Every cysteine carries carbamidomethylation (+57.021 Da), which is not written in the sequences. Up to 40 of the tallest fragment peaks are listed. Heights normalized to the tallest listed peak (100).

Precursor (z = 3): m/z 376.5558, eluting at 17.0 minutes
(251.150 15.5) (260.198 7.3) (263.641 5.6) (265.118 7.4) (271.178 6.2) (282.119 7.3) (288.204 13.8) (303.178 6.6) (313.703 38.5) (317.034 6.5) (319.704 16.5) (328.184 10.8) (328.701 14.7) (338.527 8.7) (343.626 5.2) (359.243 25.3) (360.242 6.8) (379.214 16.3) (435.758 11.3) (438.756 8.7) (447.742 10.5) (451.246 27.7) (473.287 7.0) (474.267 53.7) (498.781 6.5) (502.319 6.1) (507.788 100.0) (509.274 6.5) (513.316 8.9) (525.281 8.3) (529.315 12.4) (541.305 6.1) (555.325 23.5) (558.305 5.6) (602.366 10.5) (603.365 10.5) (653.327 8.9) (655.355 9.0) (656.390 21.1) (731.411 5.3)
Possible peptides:
1. ILRDGVDALR (prob. 99%)
Modifications: none; Chemical formula: C48H86N16O15; Intensity explained: 44%; Cleavages seen: 6 of 9; Species: Myxococcus xanthus; Order not fixed by the main ion series: R3-G5, L9-R10
Matched peaks:
(251.150 15.5)(?) (260.198 7.3)(?) (263.641 5.6)(?) (265.118 7.4)(?) (271.178 6.2)(y2-NH3) (282.119 7.3)(?) (288.204 13.8)(y2) (303.178 6.6)(?) (313.703 38.5)(?) (317.034 6.5)(?) (319.704 16.5)(?) (328.184 10.8)(?) (328.701 14.7)(?) (338.527 8.7)(?) (343.626 5.2)(?) (359.243 25.3)(y3) (360.242 6.8)(?) (379.214 16.3)(?) (435.758 11.3)(?) (438.756 8.7)(?) (447.742 10.5)(?) (451.246 27.7)(y8++) (473.287 7.0)(?) (474.267 53.7)(y4) (498.781 6.5)(y9-H2O++) (502.319 6.1)(?) (507.788 100.0)(y9++) (509.274 6.5)(?) (513.316 8.9)(?) (525.281 8.3)(?) (529.315 12.4)(?) (541.305 6.1)(?) (555.325 23.5)(b5) (558.305 5.6)(?) (602.366 10.5)(?) (603.365 10.5)(?) (653.327 8.9)(?) (655.355 9.0)(?) (656.390 21.1)(?) (731.411 5.3)(?)

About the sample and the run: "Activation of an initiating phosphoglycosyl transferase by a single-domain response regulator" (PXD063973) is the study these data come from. Taxonomy: Myxococcus xanthus DK 1622. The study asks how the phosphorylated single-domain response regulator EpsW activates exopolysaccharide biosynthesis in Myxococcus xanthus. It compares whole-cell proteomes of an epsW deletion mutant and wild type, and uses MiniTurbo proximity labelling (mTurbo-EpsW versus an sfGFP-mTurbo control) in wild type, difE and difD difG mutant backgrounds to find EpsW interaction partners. The sample: strain: DK1622 background; material: cells. Peptides were generated by digestion with trypsin. Instrument = Orbitrap Exploris 480; fragmentation = HCD.